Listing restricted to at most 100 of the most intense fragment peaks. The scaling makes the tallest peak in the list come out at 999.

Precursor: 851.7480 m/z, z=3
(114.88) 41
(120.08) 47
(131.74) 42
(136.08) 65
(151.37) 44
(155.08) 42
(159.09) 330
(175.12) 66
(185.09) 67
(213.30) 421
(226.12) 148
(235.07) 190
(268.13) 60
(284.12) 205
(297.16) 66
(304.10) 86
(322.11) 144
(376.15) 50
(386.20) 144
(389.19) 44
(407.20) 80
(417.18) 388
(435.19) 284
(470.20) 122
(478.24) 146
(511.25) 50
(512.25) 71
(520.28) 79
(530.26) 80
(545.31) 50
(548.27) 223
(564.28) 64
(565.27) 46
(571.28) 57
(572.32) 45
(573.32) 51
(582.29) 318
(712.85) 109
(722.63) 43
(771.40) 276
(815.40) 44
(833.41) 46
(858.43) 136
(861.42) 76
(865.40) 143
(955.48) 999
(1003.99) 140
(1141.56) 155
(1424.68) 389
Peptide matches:
1. SM(+15.99)SLIPTSPQAPGEWPSPEELGAR | 99%
Chemical formula: C111H173N29O38S
Monoisotopic mass: 2552.2217 Da
Precursor error: +0.2 ppm
Matched intensity: 79%
Bond coverage: 12 of 23
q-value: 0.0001
Organism: Mus musculus
Order not fixed by the main ion series: S1-M2, P6-S8, P9-A11, P12-E14, P18-E19, E20-A23
Peak identities: 955.48 is y9 | 1424.68 is y13 | 417.18 is b4-18 | 159.09 is imm. W | 582.29 is internal PTSPQA | 435.19 is b4 | 771.40 is y7 | 548.27 is b5 | 284.12 is internal PGE | 235.07 is b2 | 1141.56 is y10 | 226.12 is internal PQ | 478.24 is y9^2 | 322.11 is b3 | 386.20 is y7^2 | 858.43 is y8 | 470.20 is internal PGEW | 712.85 is y13^2 | 304.10 is b3-18 | 530.26 is b5-18 | 407.20 is a4 | 520.28 is a5 | 185.09 is internal SP | 175.12 is y1 | 297.16 is internal PQA | 571.28 is y10^2 | 545.31 is y5 | 511.25 is internal PTSPQ | 833.41 is b8 | 815.40 is b8-18 | 155.08 is internal PG

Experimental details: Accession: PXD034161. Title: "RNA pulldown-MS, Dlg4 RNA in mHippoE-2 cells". Sample species: Mus musculus. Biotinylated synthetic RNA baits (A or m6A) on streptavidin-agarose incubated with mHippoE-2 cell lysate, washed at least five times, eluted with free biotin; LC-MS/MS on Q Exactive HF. Recorded for this sample: strain: mHippoE-2; material: hippocampal cell line lysate; extract: RNA pulldown, streptavidin-agarose, biotin elution. Proteins were cut into peptides with trypsin. Instrument used: Q Exactive HF.